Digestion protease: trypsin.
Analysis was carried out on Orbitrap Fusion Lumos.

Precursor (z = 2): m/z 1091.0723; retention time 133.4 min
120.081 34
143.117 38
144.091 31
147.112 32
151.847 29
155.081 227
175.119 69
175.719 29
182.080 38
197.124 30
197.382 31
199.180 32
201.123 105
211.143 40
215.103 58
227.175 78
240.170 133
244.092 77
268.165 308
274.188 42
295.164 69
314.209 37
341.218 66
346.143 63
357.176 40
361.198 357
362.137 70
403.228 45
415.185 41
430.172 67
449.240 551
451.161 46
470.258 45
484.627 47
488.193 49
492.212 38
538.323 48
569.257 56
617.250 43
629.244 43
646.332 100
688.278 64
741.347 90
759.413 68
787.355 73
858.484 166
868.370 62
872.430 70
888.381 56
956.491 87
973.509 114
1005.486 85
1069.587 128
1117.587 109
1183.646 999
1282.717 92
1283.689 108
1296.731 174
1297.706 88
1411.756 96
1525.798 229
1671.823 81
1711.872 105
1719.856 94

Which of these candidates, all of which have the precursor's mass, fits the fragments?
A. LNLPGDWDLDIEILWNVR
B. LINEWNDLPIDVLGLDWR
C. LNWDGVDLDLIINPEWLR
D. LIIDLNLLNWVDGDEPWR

B
b and y ions matched in the spectrum: 4 for A, 14 for B, 1 for C and 3 for D.

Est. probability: 0.99
Peak labels: y1 175.12, a2 199.18, int(LP) 211.14, int(DV) 215.10, b2 227.18, int(NE) 244.09, b3 341.22, int(INE) 357.18, y2 361.20, int(NEW) 430.17, b4 470.26, int(PIDVL) 538.32, y5 646.33, y6 759.41, y7 858.48, y8-NH3 956.49, y8 973.51, y10 1183.65, y11 1296.73, y12 1411.76, y13 1525.80, y14 1711.87